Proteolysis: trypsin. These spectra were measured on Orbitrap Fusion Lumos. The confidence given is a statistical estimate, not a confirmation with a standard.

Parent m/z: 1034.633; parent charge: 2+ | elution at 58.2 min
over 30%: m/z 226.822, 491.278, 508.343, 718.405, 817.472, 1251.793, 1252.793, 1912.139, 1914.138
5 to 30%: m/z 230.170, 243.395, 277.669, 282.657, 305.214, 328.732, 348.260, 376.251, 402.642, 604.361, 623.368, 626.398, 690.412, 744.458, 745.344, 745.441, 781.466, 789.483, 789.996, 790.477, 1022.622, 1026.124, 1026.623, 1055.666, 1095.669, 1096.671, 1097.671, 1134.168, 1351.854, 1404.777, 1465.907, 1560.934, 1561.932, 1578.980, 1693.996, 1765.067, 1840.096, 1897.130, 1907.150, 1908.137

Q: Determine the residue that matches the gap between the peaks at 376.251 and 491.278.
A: Difference 115.027, in line with aspartate (D) (residue mass 115.027).

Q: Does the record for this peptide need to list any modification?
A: Affirmative: a TMTpro tag on the N-terminus, a TMTpro tag on K8 and a TMTpro tag on K11.

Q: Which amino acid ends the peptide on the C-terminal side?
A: The residue is lysine (K).

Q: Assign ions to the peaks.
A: 1252.793 -> y6 isotope | 718.405 -> b4 | 1251.793 -> y6 | 817.472 -> b5 | 491.278 -> b2 | 508.343 -> y2 | 1026.623 -> precursor-NH3++ isotope | 604.361 -> b3 | 789.483 -> a5 | 626.398 -> y6++ | 376.251 -> b1 | 744.458 -> int. PVK[TMTpro]D | 1026.124 -> precursor-NH3++ | 690.412 -> a4 | 305.214 -> tag ion | 1055.666 -> y4 | 623.368 -> y3 | 1560.934 -> b9 | 348.260 -> a1

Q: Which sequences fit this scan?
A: [TMTpro]-ADLNVPVK[TMTpro]DGK[TMTpro] (0.99)

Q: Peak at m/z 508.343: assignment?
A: The annotation at m/z 508.343 is y2, which stands for the last 2 residues (GK), charge 1+.

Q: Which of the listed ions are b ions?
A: b1, b2, b3, b4, b5 and b9.

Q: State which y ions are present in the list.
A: y2, y3, y4 and y6.

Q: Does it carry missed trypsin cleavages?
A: 1; cleavage was missed after K8.